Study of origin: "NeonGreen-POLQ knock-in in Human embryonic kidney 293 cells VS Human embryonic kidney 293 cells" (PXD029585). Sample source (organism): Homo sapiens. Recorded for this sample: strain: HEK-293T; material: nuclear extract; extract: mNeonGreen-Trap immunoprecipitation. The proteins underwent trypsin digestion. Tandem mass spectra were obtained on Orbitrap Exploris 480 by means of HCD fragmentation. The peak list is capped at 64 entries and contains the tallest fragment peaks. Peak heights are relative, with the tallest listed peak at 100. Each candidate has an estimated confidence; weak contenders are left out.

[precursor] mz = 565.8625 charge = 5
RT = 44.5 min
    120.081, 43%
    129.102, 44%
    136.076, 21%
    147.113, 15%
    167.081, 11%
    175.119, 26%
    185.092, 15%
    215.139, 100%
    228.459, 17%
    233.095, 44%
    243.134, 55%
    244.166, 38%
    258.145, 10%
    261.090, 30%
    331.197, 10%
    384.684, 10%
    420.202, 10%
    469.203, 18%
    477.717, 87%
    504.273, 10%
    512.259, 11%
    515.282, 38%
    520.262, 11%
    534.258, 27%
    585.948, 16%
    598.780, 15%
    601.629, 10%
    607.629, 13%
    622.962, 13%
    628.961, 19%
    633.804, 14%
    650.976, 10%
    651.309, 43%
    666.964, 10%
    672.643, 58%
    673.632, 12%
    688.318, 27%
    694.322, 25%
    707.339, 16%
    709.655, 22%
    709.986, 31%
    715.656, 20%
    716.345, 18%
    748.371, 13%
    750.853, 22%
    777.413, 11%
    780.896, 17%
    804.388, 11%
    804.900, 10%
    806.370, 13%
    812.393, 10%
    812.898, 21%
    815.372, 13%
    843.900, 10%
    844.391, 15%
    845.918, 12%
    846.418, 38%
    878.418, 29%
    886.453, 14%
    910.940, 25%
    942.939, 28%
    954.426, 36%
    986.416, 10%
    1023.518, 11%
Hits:
1. KTAHNSEADLEESFNEHELEPSSPK (confident)
Molecular formula: C119H181N33O47; Theoretical neutral mass: 2824.2788 Da; Share of listed intensity explained: 35%; From protein: PHD finger protein 6 (PHF6, Q8IWS0); Location: 133-157; Protein's organism: Homo sapiens; Order not shown by the fragments: K1-E7, N15-E16, E18-E20, P21-S22
Peak assignments: 147.113: y_1 | 244.166: y_2 | 331.197: y_3 | 515.282: y_5 | 258.145: y_5++ | 886.453: y_8 | 1023.518: y_9 | 512.259: y_9++ | 633.804: y_11++ | 707.339: y_12++ | 750.853: y_13++ | 815.372: y_14++ | 384.684: b_7++ | 420.202: b_8++ | 954.426: b_9 | 477.717: b_9++ | 534.258: b_10++ | 598.780: b_11++ | 129.102: y_1-H2O | 806.370: y_14-H2O++ | 469.203: b_9-NH3++ | 120.081: immonium F